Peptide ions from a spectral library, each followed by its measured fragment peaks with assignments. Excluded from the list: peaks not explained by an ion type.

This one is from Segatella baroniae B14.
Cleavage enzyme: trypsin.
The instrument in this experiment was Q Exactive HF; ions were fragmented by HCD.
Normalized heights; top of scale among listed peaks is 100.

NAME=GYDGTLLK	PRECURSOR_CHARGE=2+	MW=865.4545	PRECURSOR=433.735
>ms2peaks
peak(74.061, 3) [imm T] peak(84.081, 7) [imm K-NH3] peak(86.097, 23) [imm L/I] peak(129.102, 10) [y1-H2O+] peak(130.086, 9) [y1-NH3+]
peak(136.076, 75) [imm Y] peak(147.113, 13) [y1+] peak(193.097, 100) [a2+] peak(221.092, 9) [b2+] peak(242.188, 2) [y2-H2O+]
peak(256.093, 6) [int(DGT-H2O)] peak(260.197, 12) [y2+] peak(274.103, 12) [int(DGT)] peak(279.098, 2) [int(YD)] peak(373.280, 4) [y3+]
peak(387.185, 7) [int(DGTL)] peak(531.350, 13) [y5+] peak(628.363, 3) [y6-H2O+] peak(646.377, 26) [y6+]
Chance of being right: 99%